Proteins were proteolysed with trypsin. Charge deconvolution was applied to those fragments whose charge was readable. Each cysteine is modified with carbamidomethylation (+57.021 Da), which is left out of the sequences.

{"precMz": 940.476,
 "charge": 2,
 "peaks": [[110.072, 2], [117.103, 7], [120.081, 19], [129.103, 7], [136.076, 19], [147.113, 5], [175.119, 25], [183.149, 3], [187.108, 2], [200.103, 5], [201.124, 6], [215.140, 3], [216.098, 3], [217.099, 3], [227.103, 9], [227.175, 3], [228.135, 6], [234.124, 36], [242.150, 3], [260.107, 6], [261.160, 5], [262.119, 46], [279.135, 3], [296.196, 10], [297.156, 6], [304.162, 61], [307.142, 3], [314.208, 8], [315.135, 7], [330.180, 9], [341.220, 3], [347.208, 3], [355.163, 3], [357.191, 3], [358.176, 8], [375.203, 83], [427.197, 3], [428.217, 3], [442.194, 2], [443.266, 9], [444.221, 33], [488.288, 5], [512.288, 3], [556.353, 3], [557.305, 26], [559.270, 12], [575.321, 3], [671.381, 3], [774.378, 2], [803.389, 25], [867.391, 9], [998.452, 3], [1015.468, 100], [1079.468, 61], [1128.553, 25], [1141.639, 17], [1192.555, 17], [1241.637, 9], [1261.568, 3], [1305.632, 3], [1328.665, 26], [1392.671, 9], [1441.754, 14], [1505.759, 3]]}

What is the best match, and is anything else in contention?
NFLLSLLPDM[+15.9949]TSLDER
Match confidence: 0.99

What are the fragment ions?
- immonium F, 120.081
- y1, 175.119
- int LS, 201.124
- int LL, 227.175
- a2, 234.124
- int FL, 261.160
- b2, 262.119
- int LLS-H2O, 296.196
- y2, 304.162
- int LLS, 314.208
- a3, 347.208
- b3-H2O, 357.191
- b3-NH3, 358.176
- b3, 375.203
- b4, 488.288
- b5-H2O, 557.305
- b5, 575.321
- b6-NH3, 671.381
- y7-CH4SO, 803.389
- y7, 867.391
- y9-CH4SO, 1015.468
- y9, 1079.468
- y10-CH4SO, 1128.553
- y10, 1192.555
- y11-CH4SO, 1241.637
- y11, 1305.632
- y12-CH4SO, 1328.665
- y12, 1392.671
- y13-CH4SO, 1441.754
- y13, 1505.759